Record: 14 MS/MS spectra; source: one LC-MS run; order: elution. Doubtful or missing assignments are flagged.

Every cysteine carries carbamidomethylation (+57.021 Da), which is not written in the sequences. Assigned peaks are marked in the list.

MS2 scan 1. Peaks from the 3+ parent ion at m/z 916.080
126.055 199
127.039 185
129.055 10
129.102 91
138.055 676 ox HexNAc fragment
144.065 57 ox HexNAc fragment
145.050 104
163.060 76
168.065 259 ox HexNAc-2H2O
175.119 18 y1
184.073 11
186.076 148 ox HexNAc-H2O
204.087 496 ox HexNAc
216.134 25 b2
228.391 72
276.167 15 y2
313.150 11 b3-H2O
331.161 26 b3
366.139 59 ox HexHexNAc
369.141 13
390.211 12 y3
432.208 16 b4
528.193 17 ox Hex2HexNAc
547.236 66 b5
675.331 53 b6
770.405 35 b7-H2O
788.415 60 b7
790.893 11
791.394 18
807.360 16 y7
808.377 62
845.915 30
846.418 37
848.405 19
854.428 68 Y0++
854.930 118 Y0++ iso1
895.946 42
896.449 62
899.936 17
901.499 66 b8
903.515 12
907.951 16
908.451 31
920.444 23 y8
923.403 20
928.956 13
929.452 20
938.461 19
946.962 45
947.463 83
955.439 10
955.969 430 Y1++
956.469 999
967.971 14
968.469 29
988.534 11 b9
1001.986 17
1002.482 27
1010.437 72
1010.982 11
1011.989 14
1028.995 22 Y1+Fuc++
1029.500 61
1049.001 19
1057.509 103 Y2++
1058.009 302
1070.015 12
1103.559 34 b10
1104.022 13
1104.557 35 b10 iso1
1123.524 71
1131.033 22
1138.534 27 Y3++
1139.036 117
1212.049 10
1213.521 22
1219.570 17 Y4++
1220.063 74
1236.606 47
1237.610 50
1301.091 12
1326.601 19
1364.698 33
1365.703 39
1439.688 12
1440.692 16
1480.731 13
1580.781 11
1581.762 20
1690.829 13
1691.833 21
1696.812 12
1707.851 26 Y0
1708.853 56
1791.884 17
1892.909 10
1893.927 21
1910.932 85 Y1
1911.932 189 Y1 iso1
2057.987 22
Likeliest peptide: SKDTDKLLSDTN[+1038.3751]NTR
ID confidence: 0.90
Other contenders: nothing close

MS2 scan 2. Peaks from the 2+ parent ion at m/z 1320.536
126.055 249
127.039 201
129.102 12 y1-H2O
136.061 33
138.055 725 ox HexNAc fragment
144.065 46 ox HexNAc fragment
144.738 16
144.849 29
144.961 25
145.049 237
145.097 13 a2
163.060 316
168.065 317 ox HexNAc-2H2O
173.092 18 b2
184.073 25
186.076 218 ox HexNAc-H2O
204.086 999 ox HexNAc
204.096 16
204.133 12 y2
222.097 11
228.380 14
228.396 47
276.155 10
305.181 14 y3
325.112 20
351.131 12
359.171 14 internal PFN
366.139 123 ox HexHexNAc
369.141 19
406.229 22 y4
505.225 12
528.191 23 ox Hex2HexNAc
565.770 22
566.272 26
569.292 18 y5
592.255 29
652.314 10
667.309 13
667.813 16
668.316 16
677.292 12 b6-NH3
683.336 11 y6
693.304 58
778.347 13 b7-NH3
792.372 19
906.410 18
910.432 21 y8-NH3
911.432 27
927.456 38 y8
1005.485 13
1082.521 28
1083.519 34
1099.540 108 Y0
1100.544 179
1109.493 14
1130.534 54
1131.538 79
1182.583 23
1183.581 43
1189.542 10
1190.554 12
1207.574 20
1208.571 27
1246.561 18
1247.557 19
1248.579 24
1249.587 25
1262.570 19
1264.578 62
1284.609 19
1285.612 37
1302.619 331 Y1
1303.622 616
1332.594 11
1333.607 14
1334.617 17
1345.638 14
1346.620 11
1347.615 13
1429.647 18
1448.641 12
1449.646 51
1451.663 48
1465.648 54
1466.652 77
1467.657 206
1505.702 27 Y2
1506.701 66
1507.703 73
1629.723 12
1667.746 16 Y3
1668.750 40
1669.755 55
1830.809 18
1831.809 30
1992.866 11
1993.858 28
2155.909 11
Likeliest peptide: ATPFN[+1540.5285]YTTGK
ID confidence: 0.90
Other contenders: nothing close

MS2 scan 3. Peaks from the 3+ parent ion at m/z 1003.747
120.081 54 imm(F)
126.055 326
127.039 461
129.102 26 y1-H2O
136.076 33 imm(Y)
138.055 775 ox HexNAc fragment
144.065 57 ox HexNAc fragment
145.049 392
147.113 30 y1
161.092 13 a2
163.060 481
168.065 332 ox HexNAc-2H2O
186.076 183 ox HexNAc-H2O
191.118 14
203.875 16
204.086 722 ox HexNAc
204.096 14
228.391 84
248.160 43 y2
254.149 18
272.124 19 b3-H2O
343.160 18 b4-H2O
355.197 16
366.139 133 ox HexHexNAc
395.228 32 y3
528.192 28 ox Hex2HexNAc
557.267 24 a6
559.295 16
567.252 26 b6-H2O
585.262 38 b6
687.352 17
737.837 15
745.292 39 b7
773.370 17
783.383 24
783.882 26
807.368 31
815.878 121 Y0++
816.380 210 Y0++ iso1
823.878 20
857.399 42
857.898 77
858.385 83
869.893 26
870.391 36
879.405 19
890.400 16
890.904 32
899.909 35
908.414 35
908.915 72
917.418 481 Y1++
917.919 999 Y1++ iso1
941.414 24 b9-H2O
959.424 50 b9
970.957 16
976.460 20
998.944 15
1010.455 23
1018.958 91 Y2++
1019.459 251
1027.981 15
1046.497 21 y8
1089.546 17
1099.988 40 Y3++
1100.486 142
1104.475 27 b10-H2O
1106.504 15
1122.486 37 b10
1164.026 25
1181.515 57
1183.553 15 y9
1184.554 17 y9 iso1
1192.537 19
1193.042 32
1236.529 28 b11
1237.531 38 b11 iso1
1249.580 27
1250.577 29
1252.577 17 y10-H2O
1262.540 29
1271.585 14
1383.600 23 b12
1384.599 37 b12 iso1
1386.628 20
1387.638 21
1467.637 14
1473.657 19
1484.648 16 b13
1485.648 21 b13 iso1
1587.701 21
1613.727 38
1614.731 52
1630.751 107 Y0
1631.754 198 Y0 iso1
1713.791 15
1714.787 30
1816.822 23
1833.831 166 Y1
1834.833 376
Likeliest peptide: TSTASHCLTYN[+1378.4757]FTK
ID confidence: 0.90
Other contenders: nothing close

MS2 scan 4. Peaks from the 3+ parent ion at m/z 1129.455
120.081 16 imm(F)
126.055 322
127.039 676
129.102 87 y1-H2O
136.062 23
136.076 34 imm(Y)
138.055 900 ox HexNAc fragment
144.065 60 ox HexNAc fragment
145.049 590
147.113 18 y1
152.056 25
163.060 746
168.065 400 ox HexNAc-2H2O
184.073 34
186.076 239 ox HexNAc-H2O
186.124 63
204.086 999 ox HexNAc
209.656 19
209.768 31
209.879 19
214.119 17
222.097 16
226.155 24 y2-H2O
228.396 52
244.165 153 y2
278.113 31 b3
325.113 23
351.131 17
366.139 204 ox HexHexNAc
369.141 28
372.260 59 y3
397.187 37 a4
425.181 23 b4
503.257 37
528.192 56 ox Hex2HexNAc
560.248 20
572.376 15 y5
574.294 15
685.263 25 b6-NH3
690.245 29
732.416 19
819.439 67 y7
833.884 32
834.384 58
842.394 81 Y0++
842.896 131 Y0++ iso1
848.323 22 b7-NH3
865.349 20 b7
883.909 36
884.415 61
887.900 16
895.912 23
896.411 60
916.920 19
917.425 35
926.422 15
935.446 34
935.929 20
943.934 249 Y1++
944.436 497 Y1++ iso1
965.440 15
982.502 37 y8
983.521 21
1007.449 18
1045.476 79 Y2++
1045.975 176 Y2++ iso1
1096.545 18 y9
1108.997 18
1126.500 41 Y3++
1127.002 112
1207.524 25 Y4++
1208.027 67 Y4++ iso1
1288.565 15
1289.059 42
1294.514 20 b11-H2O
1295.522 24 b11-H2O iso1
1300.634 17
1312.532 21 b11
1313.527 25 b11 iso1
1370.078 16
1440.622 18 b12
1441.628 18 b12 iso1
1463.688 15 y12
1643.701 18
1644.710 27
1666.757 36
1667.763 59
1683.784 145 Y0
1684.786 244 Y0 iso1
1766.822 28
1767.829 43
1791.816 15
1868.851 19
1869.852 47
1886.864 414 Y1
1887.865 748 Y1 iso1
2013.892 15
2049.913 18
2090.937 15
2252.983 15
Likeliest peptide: YGGFYN[+1702.5813]YSCTVKPK
ID confidence: 0.90
Other contenders: nothing close

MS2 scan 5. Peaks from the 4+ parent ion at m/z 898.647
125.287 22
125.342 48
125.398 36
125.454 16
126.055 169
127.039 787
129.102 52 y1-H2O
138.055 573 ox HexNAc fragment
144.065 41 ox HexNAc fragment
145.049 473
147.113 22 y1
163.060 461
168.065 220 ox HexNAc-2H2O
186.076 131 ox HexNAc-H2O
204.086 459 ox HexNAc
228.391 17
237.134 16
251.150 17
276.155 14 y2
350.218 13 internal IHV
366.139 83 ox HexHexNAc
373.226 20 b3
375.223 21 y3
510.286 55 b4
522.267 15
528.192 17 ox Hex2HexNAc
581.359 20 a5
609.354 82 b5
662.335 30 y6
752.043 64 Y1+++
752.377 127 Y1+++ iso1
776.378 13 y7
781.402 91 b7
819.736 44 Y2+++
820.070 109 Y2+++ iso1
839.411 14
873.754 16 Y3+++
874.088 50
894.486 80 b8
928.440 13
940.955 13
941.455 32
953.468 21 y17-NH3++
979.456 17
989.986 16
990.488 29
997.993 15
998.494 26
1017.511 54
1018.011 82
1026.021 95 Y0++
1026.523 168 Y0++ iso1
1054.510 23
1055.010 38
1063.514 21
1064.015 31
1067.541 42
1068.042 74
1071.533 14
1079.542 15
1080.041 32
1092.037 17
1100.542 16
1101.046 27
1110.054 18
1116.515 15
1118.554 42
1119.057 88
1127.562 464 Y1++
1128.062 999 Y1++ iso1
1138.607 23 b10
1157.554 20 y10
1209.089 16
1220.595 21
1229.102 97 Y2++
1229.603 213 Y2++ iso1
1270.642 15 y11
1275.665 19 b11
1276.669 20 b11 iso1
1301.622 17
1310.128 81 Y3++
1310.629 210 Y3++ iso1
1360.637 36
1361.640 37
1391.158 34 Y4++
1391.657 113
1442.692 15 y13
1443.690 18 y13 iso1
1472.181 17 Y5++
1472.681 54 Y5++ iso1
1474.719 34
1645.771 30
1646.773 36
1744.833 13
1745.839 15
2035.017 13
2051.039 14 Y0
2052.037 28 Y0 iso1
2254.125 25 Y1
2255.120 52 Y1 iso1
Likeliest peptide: KMIHVGDLPFHN[+1540.5285]GTEVEK
ID confidence: 0.90
Other contenders: nothing close

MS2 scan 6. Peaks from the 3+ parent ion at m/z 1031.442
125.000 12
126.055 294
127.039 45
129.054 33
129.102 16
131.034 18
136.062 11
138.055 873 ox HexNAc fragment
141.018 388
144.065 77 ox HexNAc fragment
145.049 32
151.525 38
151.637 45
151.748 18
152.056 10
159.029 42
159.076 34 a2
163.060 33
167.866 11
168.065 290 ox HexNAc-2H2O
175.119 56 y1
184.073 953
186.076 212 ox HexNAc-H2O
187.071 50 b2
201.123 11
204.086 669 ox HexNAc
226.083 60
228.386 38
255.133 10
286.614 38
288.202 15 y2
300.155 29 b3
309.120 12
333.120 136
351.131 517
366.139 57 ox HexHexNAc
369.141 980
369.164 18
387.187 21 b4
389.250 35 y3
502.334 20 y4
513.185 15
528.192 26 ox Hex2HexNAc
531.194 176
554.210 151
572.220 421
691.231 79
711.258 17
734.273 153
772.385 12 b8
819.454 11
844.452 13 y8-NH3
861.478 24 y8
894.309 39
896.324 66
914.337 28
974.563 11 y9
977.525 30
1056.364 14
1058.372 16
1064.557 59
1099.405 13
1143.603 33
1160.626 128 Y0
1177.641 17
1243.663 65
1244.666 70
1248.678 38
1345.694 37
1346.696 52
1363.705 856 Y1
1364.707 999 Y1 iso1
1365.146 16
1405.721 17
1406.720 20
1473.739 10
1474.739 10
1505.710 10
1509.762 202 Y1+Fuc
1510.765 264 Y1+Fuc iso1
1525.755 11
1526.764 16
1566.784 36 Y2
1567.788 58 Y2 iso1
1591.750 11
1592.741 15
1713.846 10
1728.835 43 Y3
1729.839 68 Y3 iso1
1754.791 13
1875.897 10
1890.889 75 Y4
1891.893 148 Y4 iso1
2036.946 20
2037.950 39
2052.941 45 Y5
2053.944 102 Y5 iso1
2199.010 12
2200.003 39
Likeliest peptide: DALSGTN[+1930.6923]LTLR via the M+1 peak
ID confidence: 0.90
Other contenders: nothing close

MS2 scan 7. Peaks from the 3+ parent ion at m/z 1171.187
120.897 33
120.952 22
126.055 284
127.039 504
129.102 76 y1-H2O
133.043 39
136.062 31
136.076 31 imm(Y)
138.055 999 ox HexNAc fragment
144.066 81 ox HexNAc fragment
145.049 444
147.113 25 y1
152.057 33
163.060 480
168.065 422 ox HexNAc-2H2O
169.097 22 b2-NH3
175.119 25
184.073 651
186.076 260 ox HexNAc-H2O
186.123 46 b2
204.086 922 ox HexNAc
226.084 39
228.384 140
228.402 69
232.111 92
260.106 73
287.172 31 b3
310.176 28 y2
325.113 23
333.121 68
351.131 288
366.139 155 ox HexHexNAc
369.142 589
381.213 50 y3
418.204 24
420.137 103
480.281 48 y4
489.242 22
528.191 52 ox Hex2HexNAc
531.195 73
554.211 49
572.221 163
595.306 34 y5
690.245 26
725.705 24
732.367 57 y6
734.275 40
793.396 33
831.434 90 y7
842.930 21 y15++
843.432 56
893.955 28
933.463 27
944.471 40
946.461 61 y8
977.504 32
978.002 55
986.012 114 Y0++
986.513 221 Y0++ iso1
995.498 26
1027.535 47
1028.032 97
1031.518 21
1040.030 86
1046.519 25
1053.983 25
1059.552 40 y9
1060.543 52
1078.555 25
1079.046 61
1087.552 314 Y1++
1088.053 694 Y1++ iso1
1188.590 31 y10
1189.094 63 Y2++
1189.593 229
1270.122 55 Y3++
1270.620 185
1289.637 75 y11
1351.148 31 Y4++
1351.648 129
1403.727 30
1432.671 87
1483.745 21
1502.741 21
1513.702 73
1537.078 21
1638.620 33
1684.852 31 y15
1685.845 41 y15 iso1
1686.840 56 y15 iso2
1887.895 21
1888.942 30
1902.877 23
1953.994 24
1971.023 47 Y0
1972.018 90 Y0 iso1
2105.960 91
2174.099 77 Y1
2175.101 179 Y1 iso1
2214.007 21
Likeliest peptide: GKTPAN[+1540.5285]LTEIDVHDVAYK
ID confidence: 0.90
Other contenders: nothing close

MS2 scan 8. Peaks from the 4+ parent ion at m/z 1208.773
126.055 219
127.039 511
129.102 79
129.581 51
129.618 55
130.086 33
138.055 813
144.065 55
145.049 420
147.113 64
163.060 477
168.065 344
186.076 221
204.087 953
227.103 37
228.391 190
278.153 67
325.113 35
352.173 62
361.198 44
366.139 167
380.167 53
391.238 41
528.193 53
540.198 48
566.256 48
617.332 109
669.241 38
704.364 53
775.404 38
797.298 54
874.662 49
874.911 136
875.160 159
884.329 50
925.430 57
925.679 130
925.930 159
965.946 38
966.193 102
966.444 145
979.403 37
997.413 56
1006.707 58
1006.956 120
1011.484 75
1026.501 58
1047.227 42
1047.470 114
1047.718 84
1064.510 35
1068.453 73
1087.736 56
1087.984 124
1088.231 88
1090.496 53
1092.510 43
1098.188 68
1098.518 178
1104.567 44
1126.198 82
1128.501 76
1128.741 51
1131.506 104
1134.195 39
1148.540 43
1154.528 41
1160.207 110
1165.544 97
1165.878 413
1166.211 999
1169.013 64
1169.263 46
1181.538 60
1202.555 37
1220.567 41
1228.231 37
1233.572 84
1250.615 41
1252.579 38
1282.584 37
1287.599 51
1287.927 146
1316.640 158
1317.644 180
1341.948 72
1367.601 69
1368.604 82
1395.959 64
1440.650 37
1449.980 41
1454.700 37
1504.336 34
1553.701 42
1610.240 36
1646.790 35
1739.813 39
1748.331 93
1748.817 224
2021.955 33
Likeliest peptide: unknown

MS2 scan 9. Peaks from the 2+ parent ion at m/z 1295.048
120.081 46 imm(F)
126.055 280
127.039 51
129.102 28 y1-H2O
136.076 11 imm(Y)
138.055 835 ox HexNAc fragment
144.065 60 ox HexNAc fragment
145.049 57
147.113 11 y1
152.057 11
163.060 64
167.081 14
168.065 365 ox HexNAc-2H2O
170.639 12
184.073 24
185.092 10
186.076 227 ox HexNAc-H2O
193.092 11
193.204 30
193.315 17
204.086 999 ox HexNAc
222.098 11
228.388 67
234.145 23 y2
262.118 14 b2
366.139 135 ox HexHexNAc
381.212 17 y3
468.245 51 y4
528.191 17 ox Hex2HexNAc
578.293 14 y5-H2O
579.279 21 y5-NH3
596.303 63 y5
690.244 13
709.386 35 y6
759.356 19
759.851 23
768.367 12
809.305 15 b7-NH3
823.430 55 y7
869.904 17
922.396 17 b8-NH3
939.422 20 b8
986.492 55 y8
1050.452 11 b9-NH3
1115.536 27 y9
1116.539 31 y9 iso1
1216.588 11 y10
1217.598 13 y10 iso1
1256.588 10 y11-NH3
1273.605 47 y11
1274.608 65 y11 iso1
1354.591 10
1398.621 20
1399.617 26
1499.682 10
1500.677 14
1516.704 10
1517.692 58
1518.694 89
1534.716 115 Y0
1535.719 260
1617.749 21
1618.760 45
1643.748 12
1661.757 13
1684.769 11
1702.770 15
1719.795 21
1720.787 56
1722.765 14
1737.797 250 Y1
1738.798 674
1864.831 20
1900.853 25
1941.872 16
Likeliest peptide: FN[+1054.3700]GTEYNIQSFSK
ID confidence: 0.90
Other contenders: nothing close

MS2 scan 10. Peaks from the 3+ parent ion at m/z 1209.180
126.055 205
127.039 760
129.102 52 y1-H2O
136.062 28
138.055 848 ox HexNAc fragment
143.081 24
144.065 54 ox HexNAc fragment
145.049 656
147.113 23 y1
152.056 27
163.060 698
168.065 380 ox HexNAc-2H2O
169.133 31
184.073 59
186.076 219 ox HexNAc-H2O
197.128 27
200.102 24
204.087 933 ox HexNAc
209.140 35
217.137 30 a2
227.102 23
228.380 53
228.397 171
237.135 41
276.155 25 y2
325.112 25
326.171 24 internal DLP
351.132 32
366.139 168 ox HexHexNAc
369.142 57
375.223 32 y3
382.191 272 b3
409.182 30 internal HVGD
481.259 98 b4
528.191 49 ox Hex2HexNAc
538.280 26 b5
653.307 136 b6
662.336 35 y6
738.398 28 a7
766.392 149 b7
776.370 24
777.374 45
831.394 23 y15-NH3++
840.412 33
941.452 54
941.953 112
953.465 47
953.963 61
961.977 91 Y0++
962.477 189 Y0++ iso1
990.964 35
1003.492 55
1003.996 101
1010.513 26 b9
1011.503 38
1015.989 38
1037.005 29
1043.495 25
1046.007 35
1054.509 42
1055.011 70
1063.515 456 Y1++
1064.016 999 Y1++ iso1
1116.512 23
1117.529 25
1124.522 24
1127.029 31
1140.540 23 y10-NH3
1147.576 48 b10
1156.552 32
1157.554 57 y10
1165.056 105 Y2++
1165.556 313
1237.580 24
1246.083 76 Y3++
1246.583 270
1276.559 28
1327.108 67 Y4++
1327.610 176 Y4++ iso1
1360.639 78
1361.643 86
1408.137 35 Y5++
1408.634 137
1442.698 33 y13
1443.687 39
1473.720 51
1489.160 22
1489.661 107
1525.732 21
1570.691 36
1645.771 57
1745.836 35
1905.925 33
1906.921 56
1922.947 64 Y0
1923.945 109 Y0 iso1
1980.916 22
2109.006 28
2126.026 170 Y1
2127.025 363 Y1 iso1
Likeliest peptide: MIHVGDLPFHN[+1702.5813]GTEVEK
ID confidence: 0.90
Other contenders: nothing close

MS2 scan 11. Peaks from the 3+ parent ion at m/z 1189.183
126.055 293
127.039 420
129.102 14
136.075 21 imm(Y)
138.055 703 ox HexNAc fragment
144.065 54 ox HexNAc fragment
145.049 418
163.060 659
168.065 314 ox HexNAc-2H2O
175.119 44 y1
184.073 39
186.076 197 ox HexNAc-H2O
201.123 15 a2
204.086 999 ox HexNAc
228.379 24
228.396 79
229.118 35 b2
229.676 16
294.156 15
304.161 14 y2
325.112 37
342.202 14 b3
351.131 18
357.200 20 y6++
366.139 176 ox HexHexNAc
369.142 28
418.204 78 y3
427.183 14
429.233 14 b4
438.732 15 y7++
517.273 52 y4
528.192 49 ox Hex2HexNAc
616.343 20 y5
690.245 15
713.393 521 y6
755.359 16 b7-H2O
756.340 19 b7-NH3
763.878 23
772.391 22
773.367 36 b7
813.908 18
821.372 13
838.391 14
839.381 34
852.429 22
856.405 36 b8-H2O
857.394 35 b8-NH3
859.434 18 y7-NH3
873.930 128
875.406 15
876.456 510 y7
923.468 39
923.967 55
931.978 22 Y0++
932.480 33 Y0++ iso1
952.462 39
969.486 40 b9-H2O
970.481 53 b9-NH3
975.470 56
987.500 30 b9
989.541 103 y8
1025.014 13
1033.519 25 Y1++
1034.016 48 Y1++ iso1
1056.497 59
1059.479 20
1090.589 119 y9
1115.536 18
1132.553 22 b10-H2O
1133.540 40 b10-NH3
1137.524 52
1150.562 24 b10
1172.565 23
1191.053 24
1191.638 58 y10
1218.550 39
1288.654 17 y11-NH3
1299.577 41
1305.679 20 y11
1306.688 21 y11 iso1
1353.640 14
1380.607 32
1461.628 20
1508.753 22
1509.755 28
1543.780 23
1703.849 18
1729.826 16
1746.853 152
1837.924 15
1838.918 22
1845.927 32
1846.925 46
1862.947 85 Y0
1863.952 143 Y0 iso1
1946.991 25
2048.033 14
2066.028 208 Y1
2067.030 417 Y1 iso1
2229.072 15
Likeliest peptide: IDLSEN[+1702.5813]TTIYPVVNER
ID confidence: 0.90
Other contenders: nothing close

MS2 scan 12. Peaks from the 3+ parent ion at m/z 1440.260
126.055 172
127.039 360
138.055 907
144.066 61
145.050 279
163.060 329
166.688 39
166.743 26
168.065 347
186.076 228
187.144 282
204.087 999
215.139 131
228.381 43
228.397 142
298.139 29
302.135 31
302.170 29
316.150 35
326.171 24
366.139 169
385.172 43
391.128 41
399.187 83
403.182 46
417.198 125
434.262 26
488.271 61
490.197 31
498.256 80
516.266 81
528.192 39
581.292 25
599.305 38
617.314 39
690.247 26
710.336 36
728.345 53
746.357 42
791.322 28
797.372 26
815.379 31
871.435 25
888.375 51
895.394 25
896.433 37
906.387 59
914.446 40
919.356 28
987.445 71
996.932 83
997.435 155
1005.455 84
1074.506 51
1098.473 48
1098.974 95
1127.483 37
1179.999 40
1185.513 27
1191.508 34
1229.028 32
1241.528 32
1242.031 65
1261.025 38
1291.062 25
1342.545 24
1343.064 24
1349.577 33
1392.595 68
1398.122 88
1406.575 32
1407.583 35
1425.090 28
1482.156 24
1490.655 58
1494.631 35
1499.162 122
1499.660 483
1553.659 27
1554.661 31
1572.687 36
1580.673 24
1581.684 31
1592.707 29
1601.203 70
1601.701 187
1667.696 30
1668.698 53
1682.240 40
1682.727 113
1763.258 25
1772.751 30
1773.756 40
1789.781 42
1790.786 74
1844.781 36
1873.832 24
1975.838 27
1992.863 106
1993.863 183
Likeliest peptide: no confident match

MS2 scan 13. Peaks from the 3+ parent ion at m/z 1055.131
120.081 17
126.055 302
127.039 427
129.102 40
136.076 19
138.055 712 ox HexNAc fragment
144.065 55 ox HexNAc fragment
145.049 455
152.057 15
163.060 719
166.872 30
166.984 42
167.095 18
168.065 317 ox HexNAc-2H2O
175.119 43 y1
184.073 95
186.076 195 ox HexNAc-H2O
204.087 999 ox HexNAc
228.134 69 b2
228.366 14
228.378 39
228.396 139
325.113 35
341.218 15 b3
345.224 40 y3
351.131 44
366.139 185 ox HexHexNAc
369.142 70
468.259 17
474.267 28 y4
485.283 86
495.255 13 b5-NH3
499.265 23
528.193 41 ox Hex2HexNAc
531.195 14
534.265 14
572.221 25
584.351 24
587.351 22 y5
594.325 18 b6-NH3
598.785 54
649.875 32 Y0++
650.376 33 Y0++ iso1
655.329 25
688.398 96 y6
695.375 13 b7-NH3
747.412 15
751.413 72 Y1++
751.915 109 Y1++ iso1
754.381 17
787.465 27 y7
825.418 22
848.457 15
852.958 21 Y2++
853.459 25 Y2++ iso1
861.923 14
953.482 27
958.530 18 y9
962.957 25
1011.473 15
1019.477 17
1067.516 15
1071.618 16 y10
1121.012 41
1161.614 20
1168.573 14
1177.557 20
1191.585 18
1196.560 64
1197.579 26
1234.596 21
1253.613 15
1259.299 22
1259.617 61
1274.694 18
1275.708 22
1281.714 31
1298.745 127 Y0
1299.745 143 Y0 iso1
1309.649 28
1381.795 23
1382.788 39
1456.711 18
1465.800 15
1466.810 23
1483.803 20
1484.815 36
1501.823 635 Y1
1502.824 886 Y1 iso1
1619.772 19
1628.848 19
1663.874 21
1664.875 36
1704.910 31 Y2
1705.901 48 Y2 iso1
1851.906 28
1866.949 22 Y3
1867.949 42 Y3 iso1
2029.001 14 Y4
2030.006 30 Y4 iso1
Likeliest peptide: INLGN[+1864.6342]VTLEGLR
ID confidence: 0.90
Other contenders: nothing close

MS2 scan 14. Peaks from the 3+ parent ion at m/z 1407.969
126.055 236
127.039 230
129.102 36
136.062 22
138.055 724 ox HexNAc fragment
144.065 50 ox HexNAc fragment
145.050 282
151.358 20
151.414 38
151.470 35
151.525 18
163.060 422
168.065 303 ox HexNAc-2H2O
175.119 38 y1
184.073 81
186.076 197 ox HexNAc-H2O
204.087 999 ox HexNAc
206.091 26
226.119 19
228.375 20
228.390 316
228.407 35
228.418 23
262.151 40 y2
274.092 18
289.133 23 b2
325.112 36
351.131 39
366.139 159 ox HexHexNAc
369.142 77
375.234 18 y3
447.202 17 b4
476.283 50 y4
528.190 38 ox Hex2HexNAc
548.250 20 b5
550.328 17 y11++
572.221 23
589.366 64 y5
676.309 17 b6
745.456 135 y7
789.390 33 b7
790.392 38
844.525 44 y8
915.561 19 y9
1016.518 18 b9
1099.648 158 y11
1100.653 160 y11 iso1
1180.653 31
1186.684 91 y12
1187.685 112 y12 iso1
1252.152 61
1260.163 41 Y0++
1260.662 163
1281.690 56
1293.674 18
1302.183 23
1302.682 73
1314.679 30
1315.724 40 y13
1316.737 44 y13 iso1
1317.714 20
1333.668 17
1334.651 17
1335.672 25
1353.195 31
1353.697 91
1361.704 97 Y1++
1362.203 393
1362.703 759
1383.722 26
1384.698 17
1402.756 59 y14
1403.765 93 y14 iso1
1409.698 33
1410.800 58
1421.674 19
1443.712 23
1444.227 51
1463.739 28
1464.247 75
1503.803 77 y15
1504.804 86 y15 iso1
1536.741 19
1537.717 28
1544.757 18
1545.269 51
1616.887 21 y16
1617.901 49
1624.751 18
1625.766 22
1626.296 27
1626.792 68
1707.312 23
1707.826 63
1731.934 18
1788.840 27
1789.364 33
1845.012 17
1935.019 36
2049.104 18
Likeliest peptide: CKSATQLN[+1702.5813]LTSESPSAVGVLTLSR
ID confidence: 0.90
Other contenders: nothing close

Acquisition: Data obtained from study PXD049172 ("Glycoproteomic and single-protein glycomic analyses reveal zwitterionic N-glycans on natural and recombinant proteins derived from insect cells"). Organisms in this study: Spodoptera frugiperda and Trichoplusia ni. Qualitative glycoproteomic survey of the native N-glycoproteome of insect cell lines used for recombinant protein production, looking for non-human glycan features such as phosphorylcholine and glucuronic acid. Whole-cell tryptic digests were enriched for glycopeptides by ion-pairing HILIC, and individual fractions were analysed by LC-MS/MS. These runs are fractions of a single pooled Sf9 sample. Sf9 cells grown 4 days in plain IPL-41 medium, lysed in urea, reduced, alkylated and trypsin-digested; C18-SPE cleanup, then IP-HILIC (TSK-Amide 80) glycopeptide fractionation; data-dependent nanoLC-ESI-MS/MS on an Orbitrap Exploris 480. Experimental condition: strain: Sf9; material: whole cell lysate; medium: IPL-41 medium without additives; time: 4 days; extract: tryptic glycopeptides, IP-HILIC enriched; fraction: IP-HILIC fraction 35. Digestion protease: trypsin. Tandem mass spectra were obtained on Orbitrap Exploris 480.